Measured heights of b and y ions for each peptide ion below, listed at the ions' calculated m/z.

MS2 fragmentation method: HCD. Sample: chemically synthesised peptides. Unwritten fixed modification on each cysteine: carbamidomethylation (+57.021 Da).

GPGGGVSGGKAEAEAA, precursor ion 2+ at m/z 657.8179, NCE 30
```
1160.55 / 31 [y14+]
1154.54 / 21 [b14+]
1103.53 / 13 [y13+]
1046.51 / 19 [y12+]
1025.50 / 10 [b13+]
989.49 / 13 [y11+]
954.46 / 19 [b12+]
890.42 / 100 [y10+]
803.39 / 29 [y9+]
754.38 / 9 [b10+]
746.37 / 11 [y8+]
629.31 / 24 [y15++]
613.29 / 40 [b15++]
577.78 / 65 [b14++]
569.27 / 14 [b8+]
513.25 / 14 [b13++]
512.25 / 22 [b7+]
477.74 / 24 [b12++]
425.21 / 75 [b6+]
326.15 / 40 [b5+]
269.12 / 24 [b4+]
212.10 / 23 [b3+]
161.09 / 40 [y2+]
155.08 / 33 [b2+]
```

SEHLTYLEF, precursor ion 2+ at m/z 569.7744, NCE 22
```
973.46 / 100 [b8+]
844.42 / 63 [b7+]
731.34 / 27 [b6+]
571.28 / 2 [y4+]
568.27 / 12 [b5+]
487.23 / 22 [b8++]
467.22 / 7 [b4+]
422.71 / 10 [b7++]
408.21 / 3 [y3+]
366.17 / 1 [b6++]
354.14 / 3 [b3+]
295.13 / 15 [y2+]
166.09 / 88 [y1+]
```

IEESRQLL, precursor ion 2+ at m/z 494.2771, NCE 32
```
874.46 / 81 [y7+]
856.45 / 16 [b7+]
745.42 / 100 [y6+]
743.37 / 19 [b6+]
616.38 / 28 [y5+]
615.31 / 6 [b5+]
529.35 / 14 [y4+]
428.73 / 1 [b7++]
372.19 / 6 [b6++]
308.16 / 1 [b5++]
245.19 / 3 [y2+]
243.13 / 29 [b2+]
132.10 / 9 [y1+]
```

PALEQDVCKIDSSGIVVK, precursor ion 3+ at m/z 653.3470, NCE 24
```
1205.66 / 3 [y11+]
1045.63 / 3 [y10+]
1041.50 / 6 [b9+]
930.99 / 44 [y17++]
917.53 / 18 [y9+]
913.41 / 10 [b8+]
906.46 / 4 [b17++]
895.47 / 85 [y16++]
856.93 / 11 [b16++]
838.93 / 35 [y15++]
807.40 / 11 [b15++]
804.45 / 33 [y8+]
774.41 / 24 [y14++]
753.38 / 11 [b7+]
750.85 / 6 [b14++]
722.34 / 1 [b13++]
710.38 / 12 [y13++]
689.42 / 16 [y7+]
678.83 / 2 [b12++]
654.31 / 17 [b6+]
652.87 / 100 [y12++]
635.31 / 25 [b11++]
603.33 / 10 [y11++]
602.39 / 4 [y6+]
577.80 / 19 [b10++]
539.28 / 6 [b5+]
523.32 / 7 [y10++]
521.26 / 4 [b9++]
515.36 / 3 [y5+]
459.27 / 3 [y9++]
411.22 / 11 [b4+]
345.25 / 5 [y3+]
282.18 / 13 [b3+]
246.18 / 11 [y2+]
169.10 / 35 [b2+]
147.11 / 11 [y1+]
```

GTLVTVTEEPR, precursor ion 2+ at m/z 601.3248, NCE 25
```
1043.57 / 3 [y9+]
930.48 / 25 [b9+]
831.42 / 100 [y7+]
730.37 / 33 [y6+]
672.39 / 1 [b7+]
631.30 / 52 [y5+]
571.34 / 4 [b6+]
530.26 / 13 [y4+]
522.29 / 4 [y9++]
472.28 / 9 [b5+]
465.75 / 4 [y8++]
416.21 / 2 [y7++]
401.21 / 7 [y3+]
371.23 / 21 [b4+]
272.17 / 6 [y2+]
272.16 / 29 [b3+]
159.08 / 3 [b2+]
```

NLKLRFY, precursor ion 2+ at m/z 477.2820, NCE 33
```
839.51 / 9 [y6+]
726.43 / 100 [y5+]
625.41 / 2 [b5+]
598.33 / 79 [y4+]
485.25 / 16 [y3+]
420.26 / 18 [y6++]
386.75 / 1 [b6++]
363.72 / 21 [y5++]
329.15 / 10 [y2+]
313.21 / 3 [b5++]
228.13 / 8 [b2+]
182.08 / 33 [y1+]
```

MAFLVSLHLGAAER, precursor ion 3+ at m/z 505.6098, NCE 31
```
1165.67 / 2 [y11+]
1052.58 / 27 [y10+]
953.52 / 62 [y9+]
866.48 / 21 [y8+]
753.40 / 70 [y7+]
692.39 / 50 [y13++]
656.87 / 91 [y12++]
616.34 / 58 [y6+]
583.34 / 69 [y11++]
526.80 / 100 [y10++]
503.26 / 75 [y5+]
477.26 / 63 [y9++]
446.24 / 7 [y4+]
433.75 / 16 [y8++]
377.20 / 48 [y7++]
375.20 / 4 [y3+]
350.15 / 28 [b3+]
203.08 / 54 [b2+]
175.12 / 13 [y1+]
```

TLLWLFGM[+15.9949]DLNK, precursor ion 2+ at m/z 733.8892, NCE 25
```
1320.67 / 1 [b11+]
1252.64 / 21 [y10+]
1206.62 / 3 [b10+]
1139.56 / 57 [y9+]
1093.54 / 2 [b9+]
953.48 / 80 [y8+]
840.39 / 100 [y7+]
831.48 / 2 [b7+]
774.45 / 9 [b6+]
693.32 / 54 [y6+]
683.37 / 2 [y11++]
636.30 / 5 [y5+]
627.39 / 15 [b5+]
626.82 / 31 [y10++]
570.28 / 16 [y9++]
514.30 / 33 [b4+]
489.27 / 6 [y4+]
477.24 / 2 [y8++]
374.24 / 3 [y3+]
328.22 / 46 [b3+]
261.16 / 11 [y2+]
215.14 / 63 [b2+]
147.11 / 4 [y1+]
```

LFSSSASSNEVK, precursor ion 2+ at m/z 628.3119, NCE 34
```
1142.53 / 12 [y11+]
995.46 / 100 [y10+]
908.43 / 29 [y9+]
821.40 / 26 [y8+]
734.37 / 22 [y7+]
663.33 / 26 [y6+]
576.30 / 13 [y5+]
489.27 / 7 [y4+]
375.22 / 3 [y3+]
348.19 / 8 [b3+]
261.16 / 38 [b2+]
246.18 / 8 [y2+]
147.11 / 8 [y1+]
```